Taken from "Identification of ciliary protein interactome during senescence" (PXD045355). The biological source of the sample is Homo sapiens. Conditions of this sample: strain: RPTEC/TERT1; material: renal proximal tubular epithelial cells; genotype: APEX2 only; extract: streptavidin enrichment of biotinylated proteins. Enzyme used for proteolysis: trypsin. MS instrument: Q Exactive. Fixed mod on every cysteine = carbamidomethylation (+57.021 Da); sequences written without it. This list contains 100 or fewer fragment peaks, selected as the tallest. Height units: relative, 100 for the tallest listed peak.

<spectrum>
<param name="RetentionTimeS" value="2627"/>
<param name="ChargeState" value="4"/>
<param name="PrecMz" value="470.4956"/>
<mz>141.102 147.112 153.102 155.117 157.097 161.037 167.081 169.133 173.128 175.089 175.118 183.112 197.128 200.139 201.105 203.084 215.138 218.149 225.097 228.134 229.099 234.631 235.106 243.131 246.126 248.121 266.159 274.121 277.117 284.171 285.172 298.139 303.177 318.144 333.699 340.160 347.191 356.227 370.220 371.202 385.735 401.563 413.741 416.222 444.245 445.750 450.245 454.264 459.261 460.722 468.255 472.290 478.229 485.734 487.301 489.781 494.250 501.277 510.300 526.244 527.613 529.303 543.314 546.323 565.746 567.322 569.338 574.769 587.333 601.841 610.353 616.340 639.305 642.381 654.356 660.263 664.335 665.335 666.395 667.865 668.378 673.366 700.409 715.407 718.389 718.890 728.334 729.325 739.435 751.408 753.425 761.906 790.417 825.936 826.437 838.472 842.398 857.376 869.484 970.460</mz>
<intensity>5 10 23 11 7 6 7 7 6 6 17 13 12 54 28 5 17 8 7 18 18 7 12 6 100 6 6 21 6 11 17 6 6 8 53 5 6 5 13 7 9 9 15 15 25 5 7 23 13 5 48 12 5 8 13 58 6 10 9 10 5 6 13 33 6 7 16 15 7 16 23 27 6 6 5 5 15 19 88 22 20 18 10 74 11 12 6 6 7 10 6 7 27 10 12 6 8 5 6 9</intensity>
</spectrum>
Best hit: PMAGSTDQIAHLRPQTR - strong
Chemical formula: C78H131N27O25S; Theoretical neutral mass: 1877.9530 Da; Precursor mass error: +0.1 ppm; Matched intensity: 24%; Bond coverage: 12 of 16
What each peak is: 175.118 (y1); 201.105 (a2); 229.099 (b2); 303.177 (y7+++); 385.735 (y6++); 445.750 (y7-NH3++); 450.245 (QIAH internal); 454.264 (y7++); 489.781 (y8++); 501.277 (y4); 546.323 (y9++); 601.841 (y10-NH3++); 610.353 (y10++); 660.263 (b7); 667.865 (y11++); 718.389 (y12++); 718.890 (y12++ M+1); 761.906 (y13++); 790.417 (y14++); 825.936 (y15++); 826.437 (y15++ M+1)